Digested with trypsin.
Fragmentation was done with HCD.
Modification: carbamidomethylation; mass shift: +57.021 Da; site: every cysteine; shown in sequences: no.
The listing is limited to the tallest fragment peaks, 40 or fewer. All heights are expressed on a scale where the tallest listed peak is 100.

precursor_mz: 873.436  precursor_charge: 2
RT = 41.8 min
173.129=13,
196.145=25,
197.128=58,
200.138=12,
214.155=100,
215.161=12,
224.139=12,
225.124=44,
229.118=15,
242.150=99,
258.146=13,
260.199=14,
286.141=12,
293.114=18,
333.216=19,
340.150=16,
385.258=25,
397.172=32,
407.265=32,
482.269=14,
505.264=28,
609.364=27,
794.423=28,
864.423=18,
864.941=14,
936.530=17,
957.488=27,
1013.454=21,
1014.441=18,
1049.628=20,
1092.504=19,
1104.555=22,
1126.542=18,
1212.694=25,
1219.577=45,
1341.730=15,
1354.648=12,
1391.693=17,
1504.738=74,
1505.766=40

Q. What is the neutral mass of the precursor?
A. The neutral mass is 1744.857 Da, from (m/z − 1.00728) × 2.

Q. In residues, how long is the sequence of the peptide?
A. Residues: 14.

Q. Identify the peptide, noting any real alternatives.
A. QIDGLDFYNCIFLK - almost certain

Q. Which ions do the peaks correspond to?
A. y(2) at 260.199; y(3) at 407.265; y(6) at 794.423; y(7) at 957.488; y(8) at 1104.555; y(9) at 1219.577; b(2) at 242.150; b(2)-H2O at 224.139; b(2)-NH3 at 225.124; b(3)-NH3 at 340.150; b(4)-NH3 at 397.172; a(2) at 214.155; precursor-H2O 2+ at 864.423; internal-ID at 229.118; internal-IDG at 286.141; a(2) M+1 at 215.161

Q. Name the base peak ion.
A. The signal at m/z 214.155 is annotated a(2): the first 2 residues (QI), charge 1+, minus CO.

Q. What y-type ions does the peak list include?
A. y2, y3, y6, y7, y8 and y9.